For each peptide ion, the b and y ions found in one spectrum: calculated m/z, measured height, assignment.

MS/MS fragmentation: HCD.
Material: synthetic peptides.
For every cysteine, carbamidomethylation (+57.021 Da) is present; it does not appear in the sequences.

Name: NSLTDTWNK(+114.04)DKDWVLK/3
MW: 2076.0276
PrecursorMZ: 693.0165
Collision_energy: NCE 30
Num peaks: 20
147.113 21 y1+
202.082 38 b2+
260.197 28 y2+
315.166 20 b3+
359.265 6 y3+
416.214 4 b4+
545.345 12 y4+
573.319 4 y8++
630.341 13 y9++
660.372 6 y5+
723.380 19 y10++
773.904 37 y11++
788.466 8 y6+
831.418 42 y12++
881.942 100 y13++
903.493 12 y7+
938.484 38 y14++
982.000 14 y15++
1145.631 6 y8+
1259.674 7 y9+

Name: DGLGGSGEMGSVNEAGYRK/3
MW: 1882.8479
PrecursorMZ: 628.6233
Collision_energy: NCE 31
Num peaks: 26
147.113 9 y1+
173.056 10 b2+
286.140 14 b3+
303.214 3 y2+
343.161 4 b4+
400.183 1 b5+
419.214 2 y7++
466.277 2 y3+
512.265 2 y9++
523.299 12 y4+
540.775 8 y10++
594.336 15 y5+
606.296 18 y11++
670.817 6 y12++
699.328 18 y13++
723.378 7 y6+
742.844 17 y14++
771.354 25 y15++
799.865 100 y16++
837.421 22 y7+
856.407 3 y17++
884.918 1 y18++
936.490 10 y8+
1023.522 9 y9+
1080.543 29 y10+
1211.584 13 y11+

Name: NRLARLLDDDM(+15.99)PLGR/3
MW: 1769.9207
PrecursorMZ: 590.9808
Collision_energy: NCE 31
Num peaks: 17
175.119 11 y1+
221.642 2 y4++
271.151 3 b2+
306.190 5 b5++
442.277 12 y4+
476.788 39 b8++
534.301 39 b9++
589.313 18 y5+
591.815 100 b10++
665.333 10 b11++
694.354 3 y12++
704.340 7 y6+
750.896 8 y13++
770.401 6 b13++
798.912 4 b14++
819.367 7 y7+
934.393 4 y8+

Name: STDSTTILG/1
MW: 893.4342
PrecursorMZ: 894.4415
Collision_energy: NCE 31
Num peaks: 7
189.087 34 b2+
189.123 25 y2+
304.114 100 b3+
391.146 69 b4+
492.194 25 b5+
593.241 44 b6+
706.325 25 b7+

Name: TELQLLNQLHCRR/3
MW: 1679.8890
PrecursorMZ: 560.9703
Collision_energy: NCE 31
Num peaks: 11
175.119 3 y1+
231.098 39 b2+
344.182 4 b3+
435.230 1 y6++
472.240 2 b4+
492.251 8 y7++
548.793 25 y8++
605.335 51 y9++
669.365 60 y10++
725.907 100 y11++
790.428 9 y12++

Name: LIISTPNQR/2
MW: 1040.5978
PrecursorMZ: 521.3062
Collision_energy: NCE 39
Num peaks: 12
175.119 11 y1+
227.175 41 b2+
257.640 7 y4++
303.178 4 y2+
308.164 2 y5++
340.259 1 b3+
417.220 3 y3+
514.273 43 y4+
615.321 17 y5+
702.353 80 y6+
815.437 100 y7+
928.521 5 y8+

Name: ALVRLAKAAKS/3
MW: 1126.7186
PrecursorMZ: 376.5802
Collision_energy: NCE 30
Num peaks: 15
106.050 12 y1+
185.128 20 b2+
234.145 28 y2+
305.182 9 y3+
376.219 18 y4+
412.279 7 b8++
422.772 5 y8++
440.298 19 b4+
472.306 100 y9++
504.314 10 y5+
528.848 41 y10++
553.382 12 b5+
624.419 11 b6+
752.514 12 b7+
823.551 23 b8+

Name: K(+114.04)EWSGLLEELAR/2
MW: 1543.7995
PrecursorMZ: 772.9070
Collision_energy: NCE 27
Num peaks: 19
175.119 5 y1+
246.156 5 y2+
359.240 7 y3+
372.188 38 b2+
488.283 7 y4+
558.267 27 b3+
617.325 17 y5+
645.299 14 b4+
730.409 20 y6+
815.405 12 b6+
843.493 8 y7+
900.515 41 y8+
928.489 9 b7+
987.547 52 y9+
1057.531 5 b8+
1173.626 100 y10+
1186.574 4 b9+
1299.658 3 b10+
1302.669 16 y11+

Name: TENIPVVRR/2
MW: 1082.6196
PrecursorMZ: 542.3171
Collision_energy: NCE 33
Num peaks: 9
175.119 56 y1+
231.098 56 b2+
313.708 33 y5++
345.140 89 b3+
370.250 11 y6++
427.272 33 y7++
491.793 11 y8++
626.410 100 y5+
909.515 22 b8+

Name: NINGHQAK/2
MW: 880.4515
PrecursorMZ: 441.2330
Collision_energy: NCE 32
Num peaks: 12
147.113 15 y1+
218.150 6 y2+
228.134 26 b2+
327.670 9 y6++
332.662 4 b6++
346.208 11 y3+
384.212 11 y7++
483.267 13 y4+
540.289 27 y5+
654.332 100 y6+
664.316 16 b6+
767.416 5 y7+

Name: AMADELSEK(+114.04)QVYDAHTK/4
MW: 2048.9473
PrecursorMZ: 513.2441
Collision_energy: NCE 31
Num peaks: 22
147.113 23 y1+
203.085 43 b2+
248.160 15 y2+
274.122 4 b3+
367.677 6 y6++
385.219 16 y3+
417.211 5 y7++
456.257 33 y4+
481.241 9 y8++
518.192 10 b5+
571.283 58 y5+
602.309 29 y9++
616.630 7 y15+++
666.831 18 y10++
710.347 76 y11++
734.347 100 y6+
766.889 35 y12++
831.410 24 y13++
833.415 42 y7+
888.924 19 y14++
924.442 10 y15++
961.474 21 y8+

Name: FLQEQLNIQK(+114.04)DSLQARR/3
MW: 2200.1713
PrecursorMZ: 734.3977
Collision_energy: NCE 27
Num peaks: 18
175.119 2 y1+
261.160 17 b2+
365.720 4 y6++
389.218 10 b3+
423.233 1 y7++
518.261 4 b4+
544.302 2 y8++
608.331 8 y9++
646.320 2 b5+
664.873 8 y10++
721.895 33 y11++
730.432 7 y6+
759.404 1 b6+
778.437 33 y12++
842.466 42 y13++
906.987 89 y14++
971.017 100 y15++
1027.559 9 y16++

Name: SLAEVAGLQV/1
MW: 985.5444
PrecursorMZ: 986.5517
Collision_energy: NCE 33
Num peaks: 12
201.123 51 b2+
246.145 33 y2+
272.160 67 b3+
359.229 7 y3+
401.203 100 b4+
416.250 3 y4+
487.287 10 y5+
500.271 29 b5+
571.309 13 b6+
586.356 4 y6+
628.330 32 b7+
741.414 9 b8+